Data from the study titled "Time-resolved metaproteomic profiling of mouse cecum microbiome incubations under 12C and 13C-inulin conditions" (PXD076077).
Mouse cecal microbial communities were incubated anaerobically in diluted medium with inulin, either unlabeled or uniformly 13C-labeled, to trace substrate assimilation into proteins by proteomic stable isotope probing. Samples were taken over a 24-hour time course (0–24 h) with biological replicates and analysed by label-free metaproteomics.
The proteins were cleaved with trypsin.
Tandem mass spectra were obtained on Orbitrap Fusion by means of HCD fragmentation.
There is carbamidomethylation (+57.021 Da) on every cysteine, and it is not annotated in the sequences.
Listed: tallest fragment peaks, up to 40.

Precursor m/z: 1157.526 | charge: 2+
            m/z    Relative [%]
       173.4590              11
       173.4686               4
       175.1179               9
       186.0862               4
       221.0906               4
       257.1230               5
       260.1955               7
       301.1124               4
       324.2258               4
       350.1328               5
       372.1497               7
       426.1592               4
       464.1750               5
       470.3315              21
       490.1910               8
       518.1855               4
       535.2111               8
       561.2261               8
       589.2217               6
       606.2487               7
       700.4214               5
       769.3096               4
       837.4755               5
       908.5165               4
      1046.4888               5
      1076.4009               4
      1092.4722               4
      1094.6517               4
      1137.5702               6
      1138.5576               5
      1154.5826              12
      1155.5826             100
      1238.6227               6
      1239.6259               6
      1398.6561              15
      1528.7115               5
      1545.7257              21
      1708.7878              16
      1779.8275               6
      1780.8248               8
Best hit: YGENAAYFCTNDAHTEPLLK, 99%
Monoisotopic mass: 2313.0372 Da | Intensity explained: 52% | Bonds covered: 13 of 19 | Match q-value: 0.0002 | Order not shown by the fragments: Y1-G2, T10-D12, T15-E16, P17-L18, L19-K20
Fragment ions: 186.0862 = NA internal, 221.0906 = b2, 257.1230 = NAA internal, 260.1955 = y2, 301.1124 = GEN internal, 324.2258 = PLL internal, 350.1328 = b3, 372.1497 = GENA internal, 464.1750 = b4, 470.3315 = y4, 518.1855 = b5-NH3, 535.2111 = b5, 589.2217 = b6-NH3, 606.2487 = b6, 700.4214 = y6, 769.3096 = b7, 837.4755 = y7, 908.5165 = y8, 1076.4009 = b9, 1238.6227 = y11, 1239.6259 = y11 M+1, 1398.6561 = y12, 1528.7115 = y13-NH3, 1545.7257 = y13, 1708.7878 = y14, 1779.8275 = y15, 1780.8248 = y15 M+1